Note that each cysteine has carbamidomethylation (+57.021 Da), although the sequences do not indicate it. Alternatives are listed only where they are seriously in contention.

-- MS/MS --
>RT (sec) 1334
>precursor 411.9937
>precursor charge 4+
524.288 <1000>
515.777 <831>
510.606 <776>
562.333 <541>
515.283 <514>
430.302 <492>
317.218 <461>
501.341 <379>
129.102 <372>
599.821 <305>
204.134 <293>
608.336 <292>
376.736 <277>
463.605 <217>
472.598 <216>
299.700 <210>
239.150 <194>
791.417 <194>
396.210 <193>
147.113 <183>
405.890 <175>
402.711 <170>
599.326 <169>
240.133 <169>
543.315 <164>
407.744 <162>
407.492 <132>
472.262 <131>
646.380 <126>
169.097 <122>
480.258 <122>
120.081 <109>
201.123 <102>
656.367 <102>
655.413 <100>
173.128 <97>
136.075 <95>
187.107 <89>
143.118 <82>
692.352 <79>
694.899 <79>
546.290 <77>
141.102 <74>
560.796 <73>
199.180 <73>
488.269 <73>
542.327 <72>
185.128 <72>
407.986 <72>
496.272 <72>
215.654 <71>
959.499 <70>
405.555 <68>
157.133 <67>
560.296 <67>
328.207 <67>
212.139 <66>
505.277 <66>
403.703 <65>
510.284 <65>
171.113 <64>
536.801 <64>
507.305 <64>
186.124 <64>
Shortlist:
1. QKPPAPRASGGPALLGK	99%
Modifications: none | Elemental formula: C73H125N23O20 | Precursor error: -0.9 ppm | Measured neutral mass: 1643.946 Da
Ions assigned:
b2-H2O^2 120.081
y1-H2O 129.102
internal LG-CO 143.118
y1 147.113
internal AL-CO 157.133
b3-NH3^2 169.097
internal LG 171.113
internal AL 185.128
y2-H2O 186.124
y2-NH3 187.107
y2 204.134
y4^2 215.654
b2-H2O 239.150
b2-NH3 240.133
y6^2 299.700
y3 317.218
y7^2 328.207
b13^3 405.890
precursor-H2O^4 407.492
precursor-H2O^4 M+1 407.744
y4 430.302
y15^3 463.605
y5 501.341
b5-NH3 505.277
b11-H2O^2 515.283
b11-NH3^2 515.777
b11^2 524.288
y12^2 562.333
b13-H2O^2 599.326
b13-NH3^2 599.821
b13^2 608.336
y14^2 646.380
y7 655.413
b14-NH3^2 656.367
y15^2 694.899

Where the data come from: Conditions of this sample: run type: standard. The spectra were recorded with HCD fragmentation. The peptides are synthetic standards.